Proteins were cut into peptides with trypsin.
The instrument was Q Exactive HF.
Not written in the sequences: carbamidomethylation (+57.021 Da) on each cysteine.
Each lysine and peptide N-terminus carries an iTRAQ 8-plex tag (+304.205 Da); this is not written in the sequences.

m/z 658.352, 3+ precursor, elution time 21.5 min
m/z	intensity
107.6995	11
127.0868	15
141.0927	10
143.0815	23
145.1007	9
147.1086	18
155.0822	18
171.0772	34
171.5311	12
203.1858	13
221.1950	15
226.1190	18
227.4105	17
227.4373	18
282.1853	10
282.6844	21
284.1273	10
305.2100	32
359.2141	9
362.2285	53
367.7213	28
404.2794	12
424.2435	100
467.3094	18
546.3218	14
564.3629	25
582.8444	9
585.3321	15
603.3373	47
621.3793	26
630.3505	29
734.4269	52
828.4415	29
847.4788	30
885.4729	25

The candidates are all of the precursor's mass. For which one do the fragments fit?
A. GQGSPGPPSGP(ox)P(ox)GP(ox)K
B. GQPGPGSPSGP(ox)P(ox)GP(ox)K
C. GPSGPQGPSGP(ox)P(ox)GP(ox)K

Answer: C, GPSGPQGPSGP(ox)P(ox)GP(ox)K.

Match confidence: 90%
Annotated peaks:
m/z 127.0868: int GP-CO
m/z 143.0815: int GP(ox)-CO
m/z 155.0822: int GP
m/z 171.0772: int GP(ox)
m/z 226.1190: int PQ
m/z 282.6844: y2^2
m/z 305.2100: whole tag
m/z 359.2141: y4-NH3^2
m/z 362.2285: b1
m/z 367.7213: y4^2
m/z 424.2435: y5^2
m/z 546.3218: b3
m/z 564.3629: y2
m/z 585.3321: b4-H2O
m/z 603.3373: b4
m/z 621.3793: y3
m/z 734.4269: y4
m/z 828.4415: b6
m/z 847.4788: y5
m/z 885.4729: b7